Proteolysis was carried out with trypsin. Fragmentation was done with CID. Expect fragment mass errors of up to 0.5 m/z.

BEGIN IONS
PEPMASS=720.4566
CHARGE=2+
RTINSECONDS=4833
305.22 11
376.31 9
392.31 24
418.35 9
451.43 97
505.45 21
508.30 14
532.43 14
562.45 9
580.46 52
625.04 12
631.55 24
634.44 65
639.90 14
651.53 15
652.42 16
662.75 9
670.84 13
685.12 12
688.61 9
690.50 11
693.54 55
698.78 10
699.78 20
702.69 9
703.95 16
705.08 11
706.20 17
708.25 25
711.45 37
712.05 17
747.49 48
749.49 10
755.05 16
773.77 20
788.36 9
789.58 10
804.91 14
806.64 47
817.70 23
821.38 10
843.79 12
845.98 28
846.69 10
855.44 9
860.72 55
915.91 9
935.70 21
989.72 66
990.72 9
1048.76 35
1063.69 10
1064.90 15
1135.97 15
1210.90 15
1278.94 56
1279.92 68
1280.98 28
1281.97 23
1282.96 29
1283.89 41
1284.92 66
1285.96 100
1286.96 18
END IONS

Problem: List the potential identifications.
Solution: [+304.2071]-SLELLEK[+304.2071] (0.99)

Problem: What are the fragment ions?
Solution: 451.43: y1 | 989.72: b6 | 634.44: b3 | 860.72: b5 | 693.54: y3 | 580.46: y2 | 747.49: b4 | 806.64: y4 | 711.45: precursor-H2O++ | 1048.76: y6 | 392.31: b1 | 505.45: b2 | 935.70: y5 | 789.58: y4-NH3 | 562.45: y2-H2O | 990.72: b6 isotope

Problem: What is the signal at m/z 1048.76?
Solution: The annotation at m/z 1048.76 is y6, which stands for the last 6 residues (LELLEK), charge 1+.

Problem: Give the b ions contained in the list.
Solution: b1, b2, b3, b4, b5 and b6.

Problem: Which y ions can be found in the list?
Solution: y1, y2, y3, y4, y5 and y6.

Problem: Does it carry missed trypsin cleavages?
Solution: No missed cleavages.